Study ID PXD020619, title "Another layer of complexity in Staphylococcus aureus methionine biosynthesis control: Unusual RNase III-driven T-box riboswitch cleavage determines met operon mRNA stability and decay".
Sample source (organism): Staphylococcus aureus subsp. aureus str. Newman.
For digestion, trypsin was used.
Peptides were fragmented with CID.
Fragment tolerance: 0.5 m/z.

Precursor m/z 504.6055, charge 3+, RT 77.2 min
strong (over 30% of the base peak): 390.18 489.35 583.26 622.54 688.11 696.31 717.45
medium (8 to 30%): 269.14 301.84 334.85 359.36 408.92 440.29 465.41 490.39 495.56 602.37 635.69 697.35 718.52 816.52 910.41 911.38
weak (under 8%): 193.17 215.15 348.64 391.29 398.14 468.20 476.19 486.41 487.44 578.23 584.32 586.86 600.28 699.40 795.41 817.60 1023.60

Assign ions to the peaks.
y3 390.18, y4 489.35, y5 602.37, y5^2 301.84, y6 717.45, y6^2 359.36, y7 816.52, y7^2 408.92, y8^2 465.41, y10^2 586.86, y11^2 622.54, y12^2 688.11, b2 269.14, b4 468.20, b5 583.26, b6 696.31, b6^2 348.64, b7 795.41, b7^2 398.14, b8 910.41, b9 1023.60, y6-18 699.40, y3 13C 391.29, y4 13C 490.39, b6 13C 697.35, y6 13C 718.52, y7 13C 817.60, b8 13C 911.38

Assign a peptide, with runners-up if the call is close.
HMAQDIVDLVSKR
How sure: confident, 99%